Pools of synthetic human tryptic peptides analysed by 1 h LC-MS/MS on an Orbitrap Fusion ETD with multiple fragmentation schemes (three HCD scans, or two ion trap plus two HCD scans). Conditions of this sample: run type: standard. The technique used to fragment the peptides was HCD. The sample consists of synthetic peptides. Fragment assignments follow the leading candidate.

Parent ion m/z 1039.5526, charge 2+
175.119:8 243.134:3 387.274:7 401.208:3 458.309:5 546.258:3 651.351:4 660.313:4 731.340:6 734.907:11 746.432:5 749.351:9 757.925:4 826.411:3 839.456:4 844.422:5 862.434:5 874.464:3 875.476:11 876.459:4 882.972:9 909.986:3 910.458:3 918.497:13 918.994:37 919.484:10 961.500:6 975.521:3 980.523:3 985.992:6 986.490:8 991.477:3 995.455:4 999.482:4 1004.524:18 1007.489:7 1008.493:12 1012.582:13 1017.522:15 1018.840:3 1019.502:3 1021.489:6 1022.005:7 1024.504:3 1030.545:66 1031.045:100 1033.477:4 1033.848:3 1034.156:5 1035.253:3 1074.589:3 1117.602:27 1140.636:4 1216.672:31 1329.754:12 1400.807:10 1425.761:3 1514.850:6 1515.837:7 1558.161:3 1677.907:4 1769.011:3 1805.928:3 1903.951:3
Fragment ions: 175.119: y1, 387.274: y3, 458.309: y4, 746.432: y6, 875.476: y7, 1004.524: y8, 1117.602: y9, 1216.672: y10, 1329.754: y11, 1400.807: y12, 1514.850: y13, 757.925: y13^2+, 1677.907: y14, 839.456: y14^2+, 882.972: y15^2+, 918.497: y16^2+, 243.134: b2, 401.208: b4, 749.351: b7, 862.434: b8, 961.500: b9, 1074.589: b10, 1903.951: b17, 874.464: y15-17^2+, 909.986: y16-17^2+, 546.258: b5-18, 731.340: b7-18, 844.422: b8-18, 1030.545: precursor-18^2+, 1031.045: precursor-17^2+
Interpretation: ELASYNAIVLEEC(cam)KALVR
Conf.: secure
Close rivals: none in contention
Explained intensity: 65% | Backbone bonds with an ion: 14 of 17 | Residues the ladder does not order: E1-L2, C13-K14, L16-V17